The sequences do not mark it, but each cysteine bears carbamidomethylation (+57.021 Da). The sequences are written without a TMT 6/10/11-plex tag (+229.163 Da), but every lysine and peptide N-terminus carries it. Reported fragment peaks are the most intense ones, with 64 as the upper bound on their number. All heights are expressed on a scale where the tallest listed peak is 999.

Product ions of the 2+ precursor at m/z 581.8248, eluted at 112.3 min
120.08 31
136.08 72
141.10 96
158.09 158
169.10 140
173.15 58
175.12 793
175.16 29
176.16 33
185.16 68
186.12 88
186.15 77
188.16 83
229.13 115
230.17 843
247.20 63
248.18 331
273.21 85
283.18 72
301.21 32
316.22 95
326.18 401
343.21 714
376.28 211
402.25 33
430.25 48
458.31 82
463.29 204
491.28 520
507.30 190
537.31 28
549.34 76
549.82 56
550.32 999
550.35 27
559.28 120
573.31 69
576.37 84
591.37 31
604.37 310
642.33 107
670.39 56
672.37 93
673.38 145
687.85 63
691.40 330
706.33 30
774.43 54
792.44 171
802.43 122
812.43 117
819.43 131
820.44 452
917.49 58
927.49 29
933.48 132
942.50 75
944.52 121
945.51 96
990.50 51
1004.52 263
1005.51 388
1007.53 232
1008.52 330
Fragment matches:
120.08,Imm-F
141.10,int(PA-CO)
158.09,y1-NH3
169.10,int(PA)
175.12,y1
229.13,y2-NH3
230.17,intact tag
316.22,a1
326.18,y3-NH3
343.21,y3
463.29,a2
491.28,b2
559.28,y5
573.31,p-NH3++
576.37,a3
604.37,b3
672.37,y6
673.38,b4-H2O
691.40,b4
792.44,a5
802.43,b5-H2O
819.43,y7
820.44,b5
917.49,b6
Leading candidate: NFISEPAR
Conf.: 99%
Not ruled out: -
PTMs: only the fixed ones; Elemental formula: C49[13C]4H84N13[15N]O15; Precursor mass error: +0.5 ppm; Share of listed intensity explained: 55%; Backbone bonds with an ion: 7 of 7; Protein match: F-BAR and double SH3 domains protein 2 (FCHSD2, O94868); Location: 110-117; Measured neutral mass: 1161.635 Da

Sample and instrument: The sample originates from Homo sapiens. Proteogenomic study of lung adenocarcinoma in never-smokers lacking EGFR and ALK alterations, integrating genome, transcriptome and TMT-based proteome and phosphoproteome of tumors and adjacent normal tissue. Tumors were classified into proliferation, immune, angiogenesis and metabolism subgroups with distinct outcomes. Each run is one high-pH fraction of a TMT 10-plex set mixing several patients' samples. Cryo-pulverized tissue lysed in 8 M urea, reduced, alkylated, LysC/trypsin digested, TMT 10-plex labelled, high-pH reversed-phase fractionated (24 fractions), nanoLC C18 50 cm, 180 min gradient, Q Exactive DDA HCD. Sample details: material: lung tissue; clinical group: never-smoker lung adenocarcinoma without EGFR or ALK alteration; extract: tryptic peptides, high-pH reversed-phase fraction, global proteome; fraction: 19. The peptides come from proteins digested with trypsin. Setup: Q Exactive, HCD.